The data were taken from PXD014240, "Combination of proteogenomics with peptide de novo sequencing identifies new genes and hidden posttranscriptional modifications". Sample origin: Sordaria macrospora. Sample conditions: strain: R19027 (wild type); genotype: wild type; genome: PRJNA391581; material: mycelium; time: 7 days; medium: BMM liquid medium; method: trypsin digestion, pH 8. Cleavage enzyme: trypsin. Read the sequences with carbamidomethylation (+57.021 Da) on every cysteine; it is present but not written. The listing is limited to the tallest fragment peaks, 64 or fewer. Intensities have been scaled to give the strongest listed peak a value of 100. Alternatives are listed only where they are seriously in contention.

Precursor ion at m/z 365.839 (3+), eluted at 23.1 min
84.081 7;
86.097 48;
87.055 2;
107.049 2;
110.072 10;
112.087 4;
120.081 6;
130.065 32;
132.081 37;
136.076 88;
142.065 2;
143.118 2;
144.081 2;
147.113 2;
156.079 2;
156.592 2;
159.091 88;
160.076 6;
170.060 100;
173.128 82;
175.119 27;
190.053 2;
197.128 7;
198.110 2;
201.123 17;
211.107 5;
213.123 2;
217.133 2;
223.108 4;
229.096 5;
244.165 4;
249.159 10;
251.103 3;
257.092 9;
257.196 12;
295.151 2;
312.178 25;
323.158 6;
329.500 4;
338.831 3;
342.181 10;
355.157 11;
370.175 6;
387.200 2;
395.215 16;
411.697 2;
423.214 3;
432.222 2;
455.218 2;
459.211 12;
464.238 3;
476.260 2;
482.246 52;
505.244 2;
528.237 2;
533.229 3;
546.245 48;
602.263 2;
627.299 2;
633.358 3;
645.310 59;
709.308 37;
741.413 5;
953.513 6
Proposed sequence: WSLYSM[Oxidation]HR
Conf.: 99%
Chemical formula: C49H70N14O13S
Monoisotopic mass: 1094.4967 Da
Intensity explained: 67%
Protein: Uncharacterized protein (SMACR_05475, A0A8S8ZG56)
Location: 394-401
Taxon: Sordaria macrospora
Residues whose order the peaks leave open: none
Fragment ions:
Y immonium	136.076
W immonium	159.091
int(SL-CO)	173.128
y5-CH4SO	645.310
y4-CH4SO	482.246
y4	546.245
L/I immonium	86.097
y5	709.308
y1	175.119
y2	312.178
int(SL)	201.123
y3-CH4SO	395.215
y3	459.211
y5(2+)	355.157
H immonium	110.072
y5-CH4SO(2+)	323.158
int(YS-CO)	223.108
R-NH3 immonium	112.087
int(YS)	251.103
y7-CH4SO(2+)	423.214
b3	387.200
y4-H2O	528.237
y6(2+)	411.697
y7(2+)	455.218
y2-NH3	295.151
y2(2+)	156.592